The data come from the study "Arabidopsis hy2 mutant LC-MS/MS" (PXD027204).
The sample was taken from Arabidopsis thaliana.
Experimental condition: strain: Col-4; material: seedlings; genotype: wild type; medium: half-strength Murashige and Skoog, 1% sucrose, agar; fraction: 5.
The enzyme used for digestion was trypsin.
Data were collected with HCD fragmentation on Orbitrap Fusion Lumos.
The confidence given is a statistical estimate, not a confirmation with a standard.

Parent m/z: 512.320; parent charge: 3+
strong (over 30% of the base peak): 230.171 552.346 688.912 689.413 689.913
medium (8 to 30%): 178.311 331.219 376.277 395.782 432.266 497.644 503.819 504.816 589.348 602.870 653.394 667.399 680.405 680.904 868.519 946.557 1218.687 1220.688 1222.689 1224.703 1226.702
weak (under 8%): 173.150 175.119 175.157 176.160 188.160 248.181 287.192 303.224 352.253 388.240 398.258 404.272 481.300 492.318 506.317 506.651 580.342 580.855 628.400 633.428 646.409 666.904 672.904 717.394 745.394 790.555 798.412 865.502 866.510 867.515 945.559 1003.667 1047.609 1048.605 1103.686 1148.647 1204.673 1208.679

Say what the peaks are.
376.277 y1 +K(tmt) | 790.555 y3 +GK(tmt) | 395.782 y3++ | 503.819 y5++ +SE | 1103.686 y6 +P | 552.346 y6++ | 602.870 y7++ +T | 331.219 b1 +(tmt)-T | 432.266 b2 +T | 745.394 b5 +PSE | 580.342 b7++ +GK(tmt) | 303.224 a1 | 404.272 a2 | 717.394 a5 | 506.317 p-H2O+++ | 230.171 cleaved tag | 506.651 p-H2O+++ isotope

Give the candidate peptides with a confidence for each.
(tmt)-TTPSEGK(tmt)K(tmt), probability 98%

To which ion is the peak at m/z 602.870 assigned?
At m/z 602.870 the ion is y7++, which denotes the last 7 residues (TPSEGKK), charge 2+.